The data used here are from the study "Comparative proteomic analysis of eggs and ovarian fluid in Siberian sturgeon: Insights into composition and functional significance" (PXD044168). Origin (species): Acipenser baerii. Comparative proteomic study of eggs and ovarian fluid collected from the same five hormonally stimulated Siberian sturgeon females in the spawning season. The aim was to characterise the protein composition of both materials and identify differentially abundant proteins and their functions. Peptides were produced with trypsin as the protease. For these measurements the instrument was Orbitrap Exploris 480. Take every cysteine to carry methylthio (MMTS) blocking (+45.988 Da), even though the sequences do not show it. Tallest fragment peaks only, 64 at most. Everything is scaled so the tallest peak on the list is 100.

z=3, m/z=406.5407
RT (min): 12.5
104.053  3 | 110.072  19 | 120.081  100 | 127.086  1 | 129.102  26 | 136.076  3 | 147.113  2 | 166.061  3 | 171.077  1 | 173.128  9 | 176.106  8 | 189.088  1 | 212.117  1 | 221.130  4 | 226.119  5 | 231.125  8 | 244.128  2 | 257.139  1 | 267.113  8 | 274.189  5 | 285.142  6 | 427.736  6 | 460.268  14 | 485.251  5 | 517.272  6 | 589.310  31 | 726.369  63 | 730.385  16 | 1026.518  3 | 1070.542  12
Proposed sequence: FTDKHEWVR
Probability correct: 99%
Mods: none
Molecular formula: C56H80N16O15
Matched intensity: 70%
Cleavages seen: 7 of 8
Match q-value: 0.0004
Order taken from the database: V8-R9
Identified fragments: 274.189: y2, 460.268: y3, 589.310: y4, 726.369: y5, 427.736: y6++, 485.251: y7++, 1070.542: y8, 221.130: a2, 244.128: internal DK, 110.072: immonium H, 120.081: immonium F